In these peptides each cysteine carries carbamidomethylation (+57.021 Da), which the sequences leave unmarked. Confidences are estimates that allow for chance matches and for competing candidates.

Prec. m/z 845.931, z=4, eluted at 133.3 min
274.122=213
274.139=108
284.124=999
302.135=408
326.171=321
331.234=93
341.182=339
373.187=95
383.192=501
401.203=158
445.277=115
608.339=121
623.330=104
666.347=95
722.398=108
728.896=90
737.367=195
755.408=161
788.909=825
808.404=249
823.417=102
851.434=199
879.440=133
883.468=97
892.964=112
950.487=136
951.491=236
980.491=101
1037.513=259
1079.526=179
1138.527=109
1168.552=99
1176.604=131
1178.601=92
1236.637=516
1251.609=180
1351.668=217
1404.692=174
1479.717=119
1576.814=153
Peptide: [Acetyl]-SATVNNPFQHLVEPLDPKDPQQQFYNLAK
Chance of being right: 0.99
Close rivals: none found
PTMs: acetylation on the N-terminus; Formula: C153H230N40O47; Calculated mass: 3379.6837 Da; Explained intensity: 69%; Bond coverage: 13 of 28; Measured neutral mass: 3379.695 Da; Residues the ladder does not order: S1-T3, N5-H10, V12-E13, P14-D16, P17-K18, P20-Q22, L27-K29
Assigned peaks: 284.124 -> b3-H2O | 788.909 -> y13 2+ | 1236.637 -> y10 | 383.192 -> b4-H2O | 302.135 -> b3 | 341.182 -> int DPK | 326.171 -> int VEP | 1351.668 -> y11 | 1251.609 -> b11 | 755.408 -> y6 | 401.203 -> b4 | 1576.814 -> y13 | 608.339 -> y5 | 1479.717 -> b13 | 445.277 -> y4 | 1138.527 -> b10 | 274.139 -> a3 | 722.398 -> int PFQHLV | 623.330 -> int PFQHL | 883.468 -> y7 | 666.347 -> int PLDPKD | 373.187 -> int PFQ | 331.234 -> y3

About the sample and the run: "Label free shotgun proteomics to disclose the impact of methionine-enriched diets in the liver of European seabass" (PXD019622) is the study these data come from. Sample: Dicentrarchus labrax. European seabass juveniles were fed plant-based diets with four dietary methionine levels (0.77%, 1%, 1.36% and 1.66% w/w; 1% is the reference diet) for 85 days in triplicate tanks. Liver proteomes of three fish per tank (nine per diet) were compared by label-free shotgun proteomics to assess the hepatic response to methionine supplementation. Experimental condition: material: liver; time: 85 days of feeding. The protein sample was treated with trypsin for digestion. Instrument = Q Exactive.